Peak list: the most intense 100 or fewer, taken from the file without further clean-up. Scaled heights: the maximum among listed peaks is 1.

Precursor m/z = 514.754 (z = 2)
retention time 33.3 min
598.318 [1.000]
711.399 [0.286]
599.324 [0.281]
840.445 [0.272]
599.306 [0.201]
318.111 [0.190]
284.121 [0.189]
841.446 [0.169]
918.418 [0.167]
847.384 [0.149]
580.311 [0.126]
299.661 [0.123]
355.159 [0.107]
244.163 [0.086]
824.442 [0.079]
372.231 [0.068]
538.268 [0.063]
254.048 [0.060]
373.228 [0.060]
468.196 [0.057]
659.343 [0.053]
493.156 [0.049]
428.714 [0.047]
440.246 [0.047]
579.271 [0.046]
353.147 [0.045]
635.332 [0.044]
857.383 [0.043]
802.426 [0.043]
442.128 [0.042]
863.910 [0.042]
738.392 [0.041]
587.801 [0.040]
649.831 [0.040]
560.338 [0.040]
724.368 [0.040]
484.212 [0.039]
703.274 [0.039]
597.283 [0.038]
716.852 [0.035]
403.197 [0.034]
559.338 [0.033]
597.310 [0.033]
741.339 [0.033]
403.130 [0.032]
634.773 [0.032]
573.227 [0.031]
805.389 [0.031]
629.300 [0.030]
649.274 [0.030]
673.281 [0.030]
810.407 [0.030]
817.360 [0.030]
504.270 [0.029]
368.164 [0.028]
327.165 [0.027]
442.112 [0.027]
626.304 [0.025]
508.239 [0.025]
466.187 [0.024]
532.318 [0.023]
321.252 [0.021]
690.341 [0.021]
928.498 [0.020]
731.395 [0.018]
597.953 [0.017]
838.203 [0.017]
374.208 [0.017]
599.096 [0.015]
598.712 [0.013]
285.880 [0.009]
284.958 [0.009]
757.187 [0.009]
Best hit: GMEIPEGAPK [99%]
Calculated monoisotopic mass: 1027.5008 Da
Share of listed intensity explained: 49%
Bonds covered: 5 of 9
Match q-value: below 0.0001
Precursor neutral mass: 1027.493 Da
Order not fixed by the main ion series: G1-M2, P5-E6, G7-A8, P9-K10
Ion assignments: 598.318: y_6 | 711.399: y_7 | 840.445: y_8 | 318.111: b_3 | 284.121: internal PEG | 841.446: y_8+i | 580.311: y_6-H2O | 299.661: y_6²⁺ | 355.159: internal PEGA | 244.163: y_2 | 372.231: y_4

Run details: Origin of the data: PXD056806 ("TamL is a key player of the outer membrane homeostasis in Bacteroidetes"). The sample was taken from Flavobacterium johnsoniae. Sample conditions: medium: CYE medium. Proteolysis: trypsin. These spectra were measured on timsTOF Pro.